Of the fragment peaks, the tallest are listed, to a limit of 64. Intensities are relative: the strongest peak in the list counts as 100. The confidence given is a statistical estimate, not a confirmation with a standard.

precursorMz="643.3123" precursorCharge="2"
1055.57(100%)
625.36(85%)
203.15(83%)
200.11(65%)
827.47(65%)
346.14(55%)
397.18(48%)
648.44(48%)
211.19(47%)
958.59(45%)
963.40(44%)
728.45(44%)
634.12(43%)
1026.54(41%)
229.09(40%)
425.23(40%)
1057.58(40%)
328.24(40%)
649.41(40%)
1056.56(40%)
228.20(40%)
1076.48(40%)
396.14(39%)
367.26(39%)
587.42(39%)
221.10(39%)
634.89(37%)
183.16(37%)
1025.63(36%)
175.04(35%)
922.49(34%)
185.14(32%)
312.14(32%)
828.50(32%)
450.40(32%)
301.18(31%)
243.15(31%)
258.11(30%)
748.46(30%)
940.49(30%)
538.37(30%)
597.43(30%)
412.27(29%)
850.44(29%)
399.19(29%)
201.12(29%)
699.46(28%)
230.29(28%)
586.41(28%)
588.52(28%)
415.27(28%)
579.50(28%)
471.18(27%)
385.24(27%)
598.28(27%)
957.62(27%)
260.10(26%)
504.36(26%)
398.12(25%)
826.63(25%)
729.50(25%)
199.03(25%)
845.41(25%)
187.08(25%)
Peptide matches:
1) MVDIVMETYGK (almost certain, 98%)
Modified residues: none
Intensity explained: 25%
Annotated peaks: 367.26 [y3+]; 597.43 [y5+]; 728.45 [y6+]; 827.47 [y7+]; 940.49 [y8+]; 1055.57 [y9+]; 346.14 [b3+]; 187.08 [y2-NH3+]; 203.15 [a2+]; 634.12 [parent-H2O++]; 729.50 [y6+ isotope]; 828.50 [y7+ isotope]; 1056.56 [y9+ isotope]

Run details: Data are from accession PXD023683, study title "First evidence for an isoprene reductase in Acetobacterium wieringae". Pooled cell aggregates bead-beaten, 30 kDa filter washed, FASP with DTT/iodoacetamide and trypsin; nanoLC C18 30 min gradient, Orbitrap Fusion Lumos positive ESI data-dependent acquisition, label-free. The sample: organism: enrichment culture (Acetobacterium wieringae and Comamonas sp.); material: cells; medium: H2/bicarbonate minimal medium; treatment: no isoprene; time: 10 days. Peptides were generated by digestion with trypsin. Which instrument and fragmentation? Orbitrap Fusion Lumos and HCD. Fragment m/z values are accurate only to about 0.5.